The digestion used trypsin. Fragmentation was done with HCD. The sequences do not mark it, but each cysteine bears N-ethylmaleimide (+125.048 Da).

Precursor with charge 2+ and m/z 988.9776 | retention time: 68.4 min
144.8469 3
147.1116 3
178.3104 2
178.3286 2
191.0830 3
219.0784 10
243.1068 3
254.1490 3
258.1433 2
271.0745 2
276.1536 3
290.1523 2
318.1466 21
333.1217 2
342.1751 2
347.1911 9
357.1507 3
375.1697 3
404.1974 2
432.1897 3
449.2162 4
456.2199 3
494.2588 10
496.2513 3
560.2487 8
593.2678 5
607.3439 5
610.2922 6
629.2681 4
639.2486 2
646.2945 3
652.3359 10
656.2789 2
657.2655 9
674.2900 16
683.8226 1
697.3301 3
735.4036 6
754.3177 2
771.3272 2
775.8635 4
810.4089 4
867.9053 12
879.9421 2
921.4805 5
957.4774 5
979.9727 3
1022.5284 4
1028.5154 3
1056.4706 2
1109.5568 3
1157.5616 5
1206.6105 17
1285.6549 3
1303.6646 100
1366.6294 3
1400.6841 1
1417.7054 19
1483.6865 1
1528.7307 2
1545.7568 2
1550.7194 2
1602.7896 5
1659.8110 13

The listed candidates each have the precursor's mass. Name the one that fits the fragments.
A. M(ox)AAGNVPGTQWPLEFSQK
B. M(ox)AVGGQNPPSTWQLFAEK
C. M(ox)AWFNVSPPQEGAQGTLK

B
Matched ions (b and y): 5 for A, 25 for B and 3 for C.

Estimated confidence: 99%
Peak annotations: 1303.6646 = y11 | 318.1466 = b3 | 1417.7054 = y12 | 1206.6105 = y10 | 674.2900 = b7 | 1659.8110 = y15 | 652.3359 = y11^2 | 219.0784 = b2 | 494.2588 = y4 | 347.1911 = y3 | 657.2655 = b7-NH3 | 560.2487 = b6 | 610.2922 = b7-CH4SO | 735.4036 = y6 | 607.3439 = y5 | 1602.7896 = y14 | 921.4805 = y7 | 1022.5284 = y8 | 1109.5568 = y9 | 254.1490 = b3-CH4SO | 496.2513 = b6-CH4SO | 1285.6549 = y11-H2O | 979.9727 = prec-H2O^2 | 432.1897 = b5 | 646.2945 = a7 | 276.1536 = y2 | 243.1068 = QN internal | 147.1116 = y1 | 191.0830 = a2 | 357.1507 = GGQN internal | 697.3301 = PPSTWQ internal | 375.1697 = b4 | 342.1751 = VGGQ internal | 879.9421 = y16^2 | 290.1523 = a3 | 1528.7307 = y13-NH3 | 656.2789 = b7-H2O | 1056.4706 = b11 | 1545.7568 = y13 | 258.1433 = y2-H2O | 754.3177 = b8-NH3 | 404.1974 = a5 | 1400.6841 = y12-NH3 | 1483.6865 = b14